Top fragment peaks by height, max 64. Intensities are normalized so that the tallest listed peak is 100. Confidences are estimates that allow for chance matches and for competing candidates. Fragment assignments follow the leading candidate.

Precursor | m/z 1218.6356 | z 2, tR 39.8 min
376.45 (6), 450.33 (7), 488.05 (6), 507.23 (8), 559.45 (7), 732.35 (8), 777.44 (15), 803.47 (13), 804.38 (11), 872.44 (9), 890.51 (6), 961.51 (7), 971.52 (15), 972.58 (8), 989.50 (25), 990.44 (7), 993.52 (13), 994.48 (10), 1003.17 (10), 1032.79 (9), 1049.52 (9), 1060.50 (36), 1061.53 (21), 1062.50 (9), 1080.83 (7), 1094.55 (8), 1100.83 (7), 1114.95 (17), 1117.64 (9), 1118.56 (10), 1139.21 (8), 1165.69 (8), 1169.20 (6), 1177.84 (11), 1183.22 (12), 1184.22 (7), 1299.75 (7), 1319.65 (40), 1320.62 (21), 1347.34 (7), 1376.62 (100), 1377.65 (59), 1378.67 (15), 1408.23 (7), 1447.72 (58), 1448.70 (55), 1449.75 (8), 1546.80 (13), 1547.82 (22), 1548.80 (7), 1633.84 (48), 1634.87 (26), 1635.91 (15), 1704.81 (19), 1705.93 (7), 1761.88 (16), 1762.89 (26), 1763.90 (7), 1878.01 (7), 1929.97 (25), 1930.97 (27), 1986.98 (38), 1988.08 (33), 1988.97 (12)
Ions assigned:
- y7, 777.44
- y9, 993.52
- y10, 1094.55
- y12, 1319.65
- y13, 1376.62
- y14, 1447.72
- y15, 1546.80
- y16, 1633.84
- y17, 1704.81
- y18, 1761.88
- y20, 1929.97
- y21, 1986.98
- y24^2, 1183.22
- b4, 450.33
- b5, 507.23
- b8, 732.35
- b9, 803.47
- b10, 890.51
- b11, 989.50
- b12, 1060.50
- b13, 1117.64
- b20, 1878.01
- b10-H2O, 872.44
- b11-H2O, 971.52
- a11, 961.51
- b11-H2O+i, 972.58
- b11+i, 990.44
- y9+i, 994.48
- b12+i, 1061.53
- y12+i, 1320.62
- y13+i, 1377.65
- y14+i, 1448.70
- y16+i, 1634.87
- y17+i, 1705.93
- y20+i, 1930.97
- y21+i, 1988.08
Top candidate: AHLQGPAGASVAGPQTSEAFAITVR
Estimated confidence: 99%
Lower-ranked matches: none
Modifications: none
Molecular formula: C106H170N32O34
Monoisotopic mass: 2435.2557 Da
Precursor error: +0.4 ppm
Bonds covered: 14 of 24
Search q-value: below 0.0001

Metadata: The biological material was derived from Homo sapiens. The enzyme used for digestion was trypsin. The mass spectrometer used for acquisition was LTQ Orbitrap Velos. The fragment scans are low resolution (about ±0.5 m/z).